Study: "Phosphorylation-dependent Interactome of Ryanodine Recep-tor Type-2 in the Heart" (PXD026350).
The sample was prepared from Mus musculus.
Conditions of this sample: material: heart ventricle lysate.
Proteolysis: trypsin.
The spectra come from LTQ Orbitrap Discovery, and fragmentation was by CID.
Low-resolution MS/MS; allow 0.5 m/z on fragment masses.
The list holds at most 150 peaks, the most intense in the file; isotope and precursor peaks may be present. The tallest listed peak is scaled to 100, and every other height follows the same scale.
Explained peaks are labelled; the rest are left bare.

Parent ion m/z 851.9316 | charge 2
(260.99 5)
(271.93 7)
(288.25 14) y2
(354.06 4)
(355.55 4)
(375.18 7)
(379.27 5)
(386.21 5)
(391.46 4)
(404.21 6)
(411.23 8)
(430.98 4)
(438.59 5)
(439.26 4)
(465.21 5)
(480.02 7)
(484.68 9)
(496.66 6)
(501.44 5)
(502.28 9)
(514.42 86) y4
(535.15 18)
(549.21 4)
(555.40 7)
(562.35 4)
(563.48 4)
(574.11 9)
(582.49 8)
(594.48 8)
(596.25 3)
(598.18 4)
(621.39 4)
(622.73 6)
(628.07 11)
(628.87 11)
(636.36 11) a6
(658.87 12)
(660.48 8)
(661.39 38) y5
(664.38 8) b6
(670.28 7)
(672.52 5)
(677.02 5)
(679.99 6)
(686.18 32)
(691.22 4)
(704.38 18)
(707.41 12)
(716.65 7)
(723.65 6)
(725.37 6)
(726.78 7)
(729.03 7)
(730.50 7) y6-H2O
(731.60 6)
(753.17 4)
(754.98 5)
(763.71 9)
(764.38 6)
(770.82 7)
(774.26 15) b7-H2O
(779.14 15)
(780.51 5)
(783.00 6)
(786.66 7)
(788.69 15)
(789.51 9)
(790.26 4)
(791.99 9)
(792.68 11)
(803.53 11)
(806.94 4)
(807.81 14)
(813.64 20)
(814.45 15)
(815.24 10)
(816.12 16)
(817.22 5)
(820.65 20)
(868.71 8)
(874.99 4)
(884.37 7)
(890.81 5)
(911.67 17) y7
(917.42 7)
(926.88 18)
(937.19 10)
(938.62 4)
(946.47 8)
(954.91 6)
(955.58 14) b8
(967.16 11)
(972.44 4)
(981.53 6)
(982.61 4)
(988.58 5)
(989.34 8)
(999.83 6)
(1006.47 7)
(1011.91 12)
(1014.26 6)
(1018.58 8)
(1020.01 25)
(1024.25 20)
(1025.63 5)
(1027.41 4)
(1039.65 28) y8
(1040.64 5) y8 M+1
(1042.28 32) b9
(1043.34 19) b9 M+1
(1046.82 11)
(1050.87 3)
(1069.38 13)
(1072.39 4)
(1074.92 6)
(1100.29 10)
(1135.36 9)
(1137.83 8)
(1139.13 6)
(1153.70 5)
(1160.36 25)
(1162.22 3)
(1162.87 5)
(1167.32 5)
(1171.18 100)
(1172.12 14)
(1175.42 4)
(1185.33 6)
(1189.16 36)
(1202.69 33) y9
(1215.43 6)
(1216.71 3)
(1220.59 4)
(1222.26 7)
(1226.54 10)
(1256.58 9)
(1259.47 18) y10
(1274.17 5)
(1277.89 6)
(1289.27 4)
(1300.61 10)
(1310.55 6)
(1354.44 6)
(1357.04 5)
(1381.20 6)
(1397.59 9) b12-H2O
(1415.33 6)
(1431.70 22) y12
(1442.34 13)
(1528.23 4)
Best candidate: (cam)-TLATGYQYSFPELR
Estimated confidence: 70%